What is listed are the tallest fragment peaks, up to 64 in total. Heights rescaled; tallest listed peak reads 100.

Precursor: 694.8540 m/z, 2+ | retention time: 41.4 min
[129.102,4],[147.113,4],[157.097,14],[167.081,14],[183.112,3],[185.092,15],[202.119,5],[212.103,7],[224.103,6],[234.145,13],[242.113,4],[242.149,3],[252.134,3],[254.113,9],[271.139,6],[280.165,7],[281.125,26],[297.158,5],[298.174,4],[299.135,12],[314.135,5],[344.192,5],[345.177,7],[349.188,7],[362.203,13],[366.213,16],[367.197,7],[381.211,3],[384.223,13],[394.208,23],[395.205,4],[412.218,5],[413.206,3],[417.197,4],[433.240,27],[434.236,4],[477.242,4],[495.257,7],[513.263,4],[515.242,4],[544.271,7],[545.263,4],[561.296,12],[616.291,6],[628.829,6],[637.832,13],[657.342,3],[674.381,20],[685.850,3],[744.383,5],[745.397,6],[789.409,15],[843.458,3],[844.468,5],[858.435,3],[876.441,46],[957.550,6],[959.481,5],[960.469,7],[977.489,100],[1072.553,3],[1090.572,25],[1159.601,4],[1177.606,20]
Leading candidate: GGPSLTSDLQAQSK
Estimated confidence: high
Also possible: n/a
Chemical formula: C57H97N17O23 | Calculated mass: 1387.6943 Da | Error: -0.6 ppm | Bond coverage: 12 of 13 | Measured neutral mass: 1387.693 Da | Termini: one end was not made by the enzyme | Order not fixed by the main ion series: none
Peak assignments: {"977.489": "y9", "876.441": "y8", "433.240": "y4", "281.125": "b4-18", "1090.572": "y10", "394.208": "b5-18", "674.381": "y6", "1177.606": "y11", "789.409": "y7", "185.092": "internal PS", "157.097": "internal PS-28", "167.081": "internal PS-18", "362.203": "y3", "234.145": "y2", "637.832": "y12^2", "384.223": "a5", "561.296": "y5", "299.135": "b4", "280.165": "internal PSL-18", "495.257": "b6-18", "544.271": "y5-17", "212.103": "b3", "345.177": "y3-17", "960.469": "y9-17", "224.103": "internal GPS-18", "628.829": "y12-18^2", "271.139": "a4", "412.218": "b5", "344.192": "y3-18", "959.481": "y9-18", "417.197": "internal LTSD", "1159.601": "y11-18", "147.113": "y1", "129.102": "y1-18", "395.205": "y7^2", "242.113": "internal GPS", "298.174": "internal PSL", "513.263": "b6", "858.435": "y8-18", "685.850": "p-18^2", "1072.553": "y10-18", "657.342": "y13-18^2", "242.149": "internal LQ"}

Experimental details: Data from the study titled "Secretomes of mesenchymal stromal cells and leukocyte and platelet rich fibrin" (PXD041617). Sample from Homo sapiens. Recorded for this sample: material: L-PRF conditioned medium; extract: conditioned medium, 3 kDa ultrafiltration. Digest: trypsin. Measured on LTQ Orbitrap Elite (HCD).